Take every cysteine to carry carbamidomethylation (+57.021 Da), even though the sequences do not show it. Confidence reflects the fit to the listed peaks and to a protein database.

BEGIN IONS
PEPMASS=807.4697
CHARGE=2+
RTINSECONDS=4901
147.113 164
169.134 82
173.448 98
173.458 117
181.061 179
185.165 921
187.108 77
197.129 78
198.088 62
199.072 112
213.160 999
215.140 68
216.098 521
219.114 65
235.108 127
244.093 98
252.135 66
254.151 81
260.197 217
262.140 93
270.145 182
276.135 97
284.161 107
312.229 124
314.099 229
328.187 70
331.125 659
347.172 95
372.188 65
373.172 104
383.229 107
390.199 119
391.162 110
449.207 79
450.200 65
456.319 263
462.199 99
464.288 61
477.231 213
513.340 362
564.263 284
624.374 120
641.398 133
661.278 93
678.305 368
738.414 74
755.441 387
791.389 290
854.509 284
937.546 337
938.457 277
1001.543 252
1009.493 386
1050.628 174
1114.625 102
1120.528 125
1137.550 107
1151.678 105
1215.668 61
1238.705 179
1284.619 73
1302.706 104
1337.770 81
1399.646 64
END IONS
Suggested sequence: LVVSTIM(ox)VNQGPVLK, probability 0.99
Formula: C72H128N18O21S
Theoretical neutral mass: 1612.9222 Da
Mass error: +1.6 ppm
Cleavages seen: 12 of 14
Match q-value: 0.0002
Measured neutral mass: 1612.925 Da
Order not shown by the fragments: L1-V2, P12-V13
Peak annotations:
m/z 147.113: y1
m/z 260.197: y2
m/z 456.319: y4
m/z 513.340: y5
m/z 641.398: y6
m/z 755.441: y7
m/z 854.509: y8
m/z 1001.543: y9
m/z 1114.625: y10
m/z 1215.668: y11
m/z 1302.706: y12
m/z 213.160: b2
m/z 312.229: b3
m/z 624.374: y6-NH3
m/z 738.414: y7-NH3
m/z 937.546: y9-CH4SO
m/z 1050.628: y10-CH4SO
m/z 1151.678: y11-CH4SO
m/z 1238.705: y12-CH4SO
m/z 1337.770: y13-CH4SO
m/z 185.165: a2
m/z 254.151: int(GPV)
m/z 449.207: int(STIM(ox))

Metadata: Sample source (organism): Fusobacterium nucleatum subsp. nucleatum ATCC 23726. Conditions of this sample: strain: ATCC 23726; material: cells; genome: NZ_CP028109.1. Digestion was done with trypsin. Acquisition: HCD on Orbitrap Fusion.